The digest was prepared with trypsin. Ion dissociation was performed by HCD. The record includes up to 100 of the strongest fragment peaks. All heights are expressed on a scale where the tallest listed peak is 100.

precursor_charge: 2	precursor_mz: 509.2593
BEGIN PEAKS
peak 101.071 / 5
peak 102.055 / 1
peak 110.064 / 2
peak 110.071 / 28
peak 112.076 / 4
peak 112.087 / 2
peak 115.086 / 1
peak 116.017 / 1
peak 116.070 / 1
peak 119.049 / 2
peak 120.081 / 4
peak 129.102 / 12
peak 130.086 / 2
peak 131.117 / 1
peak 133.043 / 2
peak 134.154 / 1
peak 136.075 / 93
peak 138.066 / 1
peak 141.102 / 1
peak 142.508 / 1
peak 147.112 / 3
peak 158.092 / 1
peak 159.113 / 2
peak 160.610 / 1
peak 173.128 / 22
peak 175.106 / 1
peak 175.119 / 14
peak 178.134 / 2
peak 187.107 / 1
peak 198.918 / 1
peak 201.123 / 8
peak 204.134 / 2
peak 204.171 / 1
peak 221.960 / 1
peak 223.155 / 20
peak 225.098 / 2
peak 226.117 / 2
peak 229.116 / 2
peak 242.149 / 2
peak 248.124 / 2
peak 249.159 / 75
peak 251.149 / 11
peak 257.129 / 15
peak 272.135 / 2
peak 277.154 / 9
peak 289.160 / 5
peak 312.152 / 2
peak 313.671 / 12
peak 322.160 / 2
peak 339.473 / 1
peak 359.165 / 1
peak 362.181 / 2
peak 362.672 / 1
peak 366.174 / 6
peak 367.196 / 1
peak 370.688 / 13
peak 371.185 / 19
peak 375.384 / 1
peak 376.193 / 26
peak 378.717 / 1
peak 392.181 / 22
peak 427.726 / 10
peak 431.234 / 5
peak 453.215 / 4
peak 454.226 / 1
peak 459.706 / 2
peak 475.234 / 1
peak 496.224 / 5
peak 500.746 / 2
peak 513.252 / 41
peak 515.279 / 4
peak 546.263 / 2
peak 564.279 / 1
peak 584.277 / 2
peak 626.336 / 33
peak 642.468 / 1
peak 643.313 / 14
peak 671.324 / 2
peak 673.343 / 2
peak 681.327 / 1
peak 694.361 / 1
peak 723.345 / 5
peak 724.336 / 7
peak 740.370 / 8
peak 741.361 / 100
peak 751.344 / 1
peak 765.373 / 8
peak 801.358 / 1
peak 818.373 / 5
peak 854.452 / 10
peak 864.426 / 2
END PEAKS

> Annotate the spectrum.
imm H at 110.071 | imm R-NH3 at 112.087 | imm Y at 136.075 | y1-NH3+ at 158.092 | y1+ at 175.119 | ID-CO internal at 201.123 | LH-CO internal at 223.155 | HS internal at 225.098 | ID internal at 229.116 | y4-H2O++ at 248.124 | a2+ at 249.159 | LH internal at 251.149 | y4++ at 257.129 | y2-NH3+ at 272.135 | b2+ at 277.154 | y2+ at 289.160 | y5++ at 313.671 | y3-NH3+ at 359.165 | y6-H2O++ at 362.181 | y6-NH3++ at 362.672 | DLH internal at 366.174 | y6++ at 371.185 | y3+ at 376.193 | b3+ at 392.181 | y7++ at 427.726 | y4-NH3+ at 496.224 | p-NH3++ at 500.746 | y4+ at 513.252 | y5+ at 626.336 | y6-H2O+ at 723.345 | y6-NH3+ at 724.336 | y6+ at 741.361 | y7+ at 854.452

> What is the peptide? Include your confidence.
YIDLHSNR
Est. probability: 0.99

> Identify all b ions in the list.
b2 and b3.

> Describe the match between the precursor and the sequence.
By calculation the m/z is 509.2592, which means an error of +0.1 ppm.